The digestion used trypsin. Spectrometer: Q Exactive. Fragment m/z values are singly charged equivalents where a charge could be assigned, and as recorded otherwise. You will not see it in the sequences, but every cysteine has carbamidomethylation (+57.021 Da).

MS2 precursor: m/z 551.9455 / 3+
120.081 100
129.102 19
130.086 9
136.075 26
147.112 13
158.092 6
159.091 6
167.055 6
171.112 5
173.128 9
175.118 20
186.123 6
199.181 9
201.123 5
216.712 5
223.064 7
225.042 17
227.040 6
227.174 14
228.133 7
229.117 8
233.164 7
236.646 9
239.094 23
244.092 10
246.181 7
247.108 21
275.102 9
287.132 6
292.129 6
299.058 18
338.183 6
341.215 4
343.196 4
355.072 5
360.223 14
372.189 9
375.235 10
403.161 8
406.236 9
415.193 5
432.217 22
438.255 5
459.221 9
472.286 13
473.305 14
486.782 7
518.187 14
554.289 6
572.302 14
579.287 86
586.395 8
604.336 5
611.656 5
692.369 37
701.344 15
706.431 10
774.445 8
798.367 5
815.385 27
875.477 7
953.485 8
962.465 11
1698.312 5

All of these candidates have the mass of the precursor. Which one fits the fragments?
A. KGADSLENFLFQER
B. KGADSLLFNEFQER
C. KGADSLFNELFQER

The answer is KGADSLENFLFQER, option A.

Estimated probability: 0.99
Peaks accounted for: {"y1": 175.118, "y3": 432.217, "y4": 579.287, "y5": 692.369, "y7": 953.485, "b2": 186.123, "b4": 372.189, "b5": 459.221, "b6": 572.302, "b7": 701.344, "b8": 815.385, "b9": 962.465, "y1-NH3": 158.092, "y2-NH3": 287.132, "y3-NH3": 415.193, "b3-H2O 2+": 120.081, "b6-H2O": 554.289, "b8-NH3": 798.367, "int SL-CO": 173.128, "int SL": 201.123, "int EN": 244.092}